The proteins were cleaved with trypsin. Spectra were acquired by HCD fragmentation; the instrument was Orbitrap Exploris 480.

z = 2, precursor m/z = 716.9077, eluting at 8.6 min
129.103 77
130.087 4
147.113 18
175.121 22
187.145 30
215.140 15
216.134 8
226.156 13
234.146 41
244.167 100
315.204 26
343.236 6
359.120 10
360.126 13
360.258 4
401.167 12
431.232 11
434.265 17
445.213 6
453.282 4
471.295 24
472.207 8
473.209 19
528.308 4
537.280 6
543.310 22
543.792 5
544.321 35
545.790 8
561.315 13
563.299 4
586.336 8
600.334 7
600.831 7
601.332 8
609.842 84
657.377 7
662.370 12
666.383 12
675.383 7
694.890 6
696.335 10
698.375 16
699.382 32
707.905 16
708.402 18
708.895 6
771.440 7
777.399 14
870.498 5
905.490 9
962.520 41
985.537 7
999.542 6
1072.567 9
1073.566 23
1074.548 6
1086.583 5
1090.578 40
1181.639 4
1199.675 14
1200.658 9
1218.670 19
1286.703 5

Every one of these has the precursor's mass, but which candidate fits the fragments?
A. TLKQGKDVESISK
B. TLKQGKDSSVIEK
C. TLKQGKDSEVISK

Final answer: A, TLKQGKDVESISK. The number of matched b and y ions is 25 for A, 16 for B and 21 for C.

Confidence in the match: confident
Peaks accounted for: 129.103 y1-H2O, 130.087 y1-NH3, 147.113 y1, 187.145 a2, 215.140 b2, 216.134 y2-H2O, 234.146 y2, 343.236 b3, 434.265 y4, 453.282 b4-H2O, 471.295 b4, 528.308 b5, 537.280 y10-NH3(2+), 543.792 b10(2+), 545.790 y10(2+), 563.299 y5, 600.334 b11(2+), 600.831 y11-H2O(2+), 601.332 y11-NH3(2+), 609.842 y11(2+), 657.377 y12-H2O(2+), 662.370 y6, 666.383 y12(2+), 707.905 precursor-H2O(2+), 708.402 precursor-NH3(2+), 771.440 b7, 777.399 y7, 870.498 b8, 905.490 y8, 962.520 y9, 999.542 b9, 1072.567 y10-H2O, 1073.566 y10-NH3, 1086.583 b10, 1090.578 y10, 1181.639 b11-H2O, 1199.675 b11, 1200.658 y11-H2O, 1218.670 y11, 1286.703 b12